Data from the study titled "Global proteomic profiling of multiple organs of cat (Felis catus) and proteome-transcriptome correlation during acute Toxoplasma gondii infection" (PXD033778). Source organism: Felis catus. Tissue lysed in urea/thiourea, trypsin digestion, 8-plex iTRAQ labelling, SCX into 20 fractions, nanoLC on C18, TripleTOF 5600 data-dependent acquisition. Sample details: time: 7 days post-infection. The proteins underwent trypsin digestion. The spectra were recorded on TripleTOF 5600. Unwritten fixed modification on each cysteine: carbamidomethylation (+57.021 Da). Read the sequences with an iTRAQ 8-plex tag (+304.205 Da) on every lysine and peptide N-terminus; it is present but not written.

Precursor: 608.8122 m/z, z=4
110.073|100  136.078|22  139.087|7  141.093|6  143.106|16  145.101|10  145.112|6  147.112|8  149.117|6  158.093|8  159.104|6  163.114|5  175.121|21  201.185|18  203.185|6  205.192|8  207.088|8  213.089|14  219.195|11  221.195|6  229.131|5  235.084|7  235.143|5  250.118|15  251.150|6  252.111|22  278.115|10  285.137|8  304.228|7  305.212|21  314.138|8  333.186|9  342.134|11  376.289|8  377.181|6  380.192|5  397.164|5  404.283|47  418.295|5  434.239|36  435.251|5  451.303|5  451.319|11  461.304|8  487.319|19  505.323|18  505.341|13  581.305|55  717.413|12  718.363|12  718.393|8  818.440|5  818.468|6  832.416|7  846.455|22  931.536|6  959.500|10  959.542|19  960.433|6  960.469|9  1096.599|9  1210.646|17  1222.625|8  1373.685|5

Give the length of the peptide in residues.
It contains 18 residues.

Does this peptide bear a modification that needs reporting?
Nope.

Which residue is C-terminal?
The residue is arginine (R).

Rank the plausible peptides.
VTPDELHNYVQNHFTSAR
Match confidence: firm

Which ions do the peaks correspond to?
110.073 immonium H, 136.078 immonium Y, 158.093 y1-NH3, 175.121 y1, 213.089 int(PD), 229.131 y2-NH3, 250.118 int(NY-CO), 251.150 int(LH), 252.111 int(HN), 278.115 int(NY), 285.137 int(HF), 305.212 intact tag, 314.138 int(TPD), 333.186 y3, 376.289 a1, 377.181 int(NYV), 380.192 int(ELH), 404.283 b1, 434.239 y4, 487.319 b2-H2O, 505.323 b2, 581.305 y5, 717.413 b4, 718.363 y6, 832.416 y7, 846.455 b5, 959.542 b6, 960.469 y8, 1096.599 b7, 1210.646 b8, 1373.685 b9

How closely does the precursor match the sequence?
Calculation gives m/z 608.8120, hence an error of +0.4 ppm.

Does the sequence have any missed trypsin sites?
The peptide contains none.